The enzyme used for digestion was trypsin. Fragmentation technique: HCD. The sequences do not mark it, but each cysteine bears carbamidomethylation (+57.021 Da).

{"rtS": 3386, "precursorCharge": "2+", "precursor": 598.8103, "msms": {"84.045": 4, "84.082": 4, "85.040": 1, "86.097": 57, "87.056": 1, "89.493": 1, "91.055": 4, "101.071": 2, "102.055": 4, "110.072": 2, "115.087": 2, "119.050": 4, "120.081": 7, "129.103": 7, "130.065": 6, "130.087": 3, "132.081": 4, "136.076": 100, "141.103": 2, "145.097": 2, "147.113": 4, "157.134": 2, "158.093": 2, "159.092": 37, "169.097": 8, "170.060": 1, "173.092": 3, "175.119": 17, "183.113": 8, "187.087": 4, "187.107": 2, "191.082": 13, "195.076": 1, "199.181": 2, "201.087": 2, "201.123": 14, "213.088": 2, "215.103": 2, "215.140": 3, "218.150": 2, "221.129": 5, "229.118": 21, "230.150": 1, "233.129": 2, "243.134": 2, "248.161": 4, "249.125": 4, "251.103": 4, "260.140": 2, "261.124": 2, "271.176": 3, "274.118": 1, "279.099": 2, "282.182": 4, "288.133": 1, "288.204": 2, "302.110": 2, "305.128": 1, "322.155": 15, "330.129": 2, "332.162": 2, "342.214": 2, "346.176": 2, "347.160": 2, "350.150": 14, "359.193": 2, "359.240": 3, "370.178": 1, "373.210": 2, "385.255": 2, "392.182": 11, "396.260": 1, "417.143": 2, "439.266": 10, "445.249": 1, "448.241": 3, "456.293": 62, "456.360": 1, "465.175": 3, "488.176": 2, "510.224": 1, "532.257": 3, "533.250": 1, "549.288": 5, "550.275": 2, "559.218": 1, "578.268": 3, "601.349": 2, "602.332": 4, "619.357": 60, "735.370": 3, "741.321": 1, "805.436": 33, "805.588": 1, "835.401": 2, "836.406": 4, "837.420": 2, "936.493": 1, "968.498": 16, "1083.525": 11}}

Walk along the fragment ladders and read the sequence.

Precursor record: m/z 598.8103 | charge 2+ | neutral mass 1195.606 Da.

The y ladder begins at 19.018 (water plus a proton) and is read from the C-terminus:
y1 175.119: +156.101 = R
y2 288.204: +113.085 = L/I
y3 359.240: +71.036 = A
y4 456.293: +97.053 = P
y5 619.357: +163.064 = Y
y6 805.436: +186.079 = W
y7 968.498: +163.062 = Y
y8 1083.525: +115.027 = D
MH+ - last y ion: 113.09 = L/I

The b ladder begins at 1.007 (a proton) and is read from the N-terminus:
b2 229.118: +228.111 = possibly D + L/I, or E + V, or M + P
b3 392.182: +163.064 = Y
b5 741.321: +349.139 = possibly W + Y

The matching sequence is LDYWYPAIR, which has a calculated mass of 1195.603 Da. The ladders do not distinguish L from I.

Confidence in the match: 0.99
Peaks accounted for:
- imm Y, 136.076
- y4, 456.293
- y5, 619.357
- imm L/I, 86.097
- imm W, 159.092
- y6, 805.436
- b2, 229.118
- y1, 175.119
- y7, 968.498
- internal YW-CO, 322.155
- a2, 201.123
- internal YW, 350.150
- b3, 392.182
- y8, 1083.525
- y4-NH3, 439.266
- internal PA, 169.097
- internal DY-CO, 251.103
- y5-NH3, 602.332
- internal PAI, 282.182
- y3, 359.240
- internal DYW, 465.175
- y2-NH3, 271.176
- y2, 288.204
- internal YP, 261.124
- y1-NH3, 158.093
- y3-NH3, 342.214
- internal YP-CO, 233.129
- internal PA-CO, 141.103
- internal YPA, 332.162
- internal DY, 279.099
- b5, 741.321
Apparently also in the isolation window: VDDWAAETATWTAETK, 3+, precursor 598.95. Ions: y1 147.113, b2 215.103, y2 248.161, b3 330.129, y4 448.241, y5 549.288, y6 735.370